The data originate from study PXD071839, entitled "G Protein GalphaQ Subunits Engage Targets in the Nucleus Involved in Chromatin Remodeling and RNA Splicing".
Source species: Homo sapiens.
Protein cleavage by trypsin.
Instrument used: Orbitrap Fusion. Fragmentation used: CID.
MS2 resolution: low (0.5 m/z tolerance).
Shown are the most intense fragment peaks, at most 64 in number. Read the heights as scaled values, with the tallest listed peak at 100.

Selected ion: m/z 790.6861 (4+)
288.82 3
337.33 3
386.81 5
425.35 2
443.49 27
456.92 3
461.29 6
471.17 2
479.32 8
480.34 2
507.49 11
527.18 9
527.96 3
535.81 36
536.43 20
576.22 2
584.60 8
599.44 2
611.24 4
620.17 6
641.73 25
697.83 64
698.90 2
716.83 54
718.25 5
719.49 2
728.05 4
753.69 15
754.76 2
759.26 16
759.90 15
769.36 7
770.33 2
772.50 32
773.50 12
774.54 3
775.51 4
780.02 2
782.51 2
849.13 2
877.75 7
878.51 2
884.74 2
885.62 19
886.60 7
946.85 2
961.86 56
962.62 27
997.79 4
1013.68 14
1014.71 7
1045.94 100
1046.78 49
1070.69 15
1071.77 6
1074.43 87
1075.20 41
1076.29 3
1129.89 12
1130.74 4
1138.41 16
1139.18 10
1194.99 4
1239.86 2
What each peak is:
1045.94,y20^2
1074.43,y21^2
697.83,y20^3
961.86,y18^2
716.83,y21^3
772.50,b5
443.49,b6^2
641.73,y18^3
885.62,b6
759.26,y22^3
1138.41,y22^2
1070.69,b8
1013.68,b7
773.50,b5 13C
507.49,b7^2
479.32,b2
1014.71,b7 13C
886.60,b6 13C
877.75,y16^2
1071.77,b8 13C
461.29,b2-H2O
1194.99,y23^2
775.51,y14^2
480.34,b2 13C
849.13,y15^2
599.44,y11^2
Call: [+304.2071]-SSPPVLQGPAPAGFSQHPGLLVPHTHAR
ID confidence: fairly confident, 90%
Other contenders: none found
Chemical formula: C137[13C]7H224N40[15N]2O38 | Share of listed intensity explained: 65% | Species: Homo sapiens | Measured neutral mass: 3158.715 Da | Stretches of unproven order: S1-S2, P3-V5, P9-A10, P11-A12, S15-H17, P18-R28